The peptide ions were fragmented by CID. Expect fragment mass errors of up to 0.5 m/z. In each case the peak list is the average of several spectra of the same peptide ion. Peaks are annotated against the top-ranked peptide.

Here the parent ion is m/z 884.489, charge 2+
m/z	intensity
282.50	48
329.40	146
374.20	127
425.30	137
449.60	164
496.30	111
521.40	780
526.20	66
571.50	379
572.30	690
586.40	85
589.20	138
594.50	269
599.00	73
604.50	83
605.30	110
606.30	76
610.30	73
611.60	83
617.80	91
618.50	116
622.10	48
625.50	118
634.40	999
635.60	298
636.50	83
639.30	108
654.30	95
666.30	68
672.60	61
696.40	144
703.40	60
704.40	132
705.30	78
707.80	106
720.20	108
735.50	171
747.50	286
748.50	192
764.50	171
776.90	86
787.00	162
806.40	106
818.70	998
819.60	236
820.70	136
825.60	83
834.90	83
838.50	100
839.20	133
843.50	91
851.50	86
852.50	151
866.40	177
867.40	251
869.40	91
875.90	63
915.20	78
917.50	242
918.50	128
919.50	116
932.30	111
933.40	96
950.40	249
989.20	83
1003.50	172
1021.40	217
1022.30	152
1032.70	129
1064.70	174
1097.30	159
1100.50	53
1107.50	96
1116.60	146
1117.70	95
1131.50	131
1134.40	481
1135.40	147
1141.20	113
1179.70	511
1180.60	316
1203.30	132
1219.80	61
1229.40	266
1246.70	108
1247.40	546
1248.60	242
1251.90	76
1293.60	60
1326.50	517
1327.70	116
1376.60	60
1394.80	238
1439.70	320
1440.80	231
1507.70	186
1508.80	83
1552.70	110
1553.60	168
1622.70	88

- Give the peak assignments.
  374.20: y3 | 425.30: b4-NH3 | 521.40: y4 | 572.30: b5-NH3 | 589.20: b5 | 634.40: y5 | 635.60: y5 13C | 704.40: b6 | 705.30: b6 13C | 747.50: y6 | 776.90: y13++ | 818.70: y7 | 819.60: y7 13C | 851.50: b7 | 917.50: y8 | 918.50: y8 13C | 932.30: b8-H2O | 950.40: b8 | 1003.50: b9-H2O | 1021.40: b9 | 1022.30: b9 13C | 1064.70: y9 | 1116.60: b10-H2O | 1117.70: b10-H2O 13C | 1134.40: b10 | 1135.40: b10 13C | 1179.70: y10 | 1180.60: y10 13C | 1219.80: a11 | 1247.40: b11 | 1248.60: b11 13C | 1326.50: y11 | 1327.70: y11 13C | 1376.60: b12-H2O | 1394.80: b12 | 1439.70: y12 | 1440.80: y12 13C | 1507.70: b13 | 1508.80: b13 13C | 1552.70: y13

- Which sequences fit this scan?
  SQLLM[+15.9949]DFVAILFLNK [high, 99%]

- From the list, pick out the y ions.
  y3, y4, y5, y6, y7, y8, y9, y10, y11, y12 and y13.

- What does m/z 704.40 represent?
  The ion observed at m/z 704.40 is b6. It represents the first 6 residues (SQLLMD), charge 1+.

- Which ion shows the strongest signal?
  The peak at m/z 634.40 comes from y5, that is, the last 5 residues (LFLNK), charge 1+.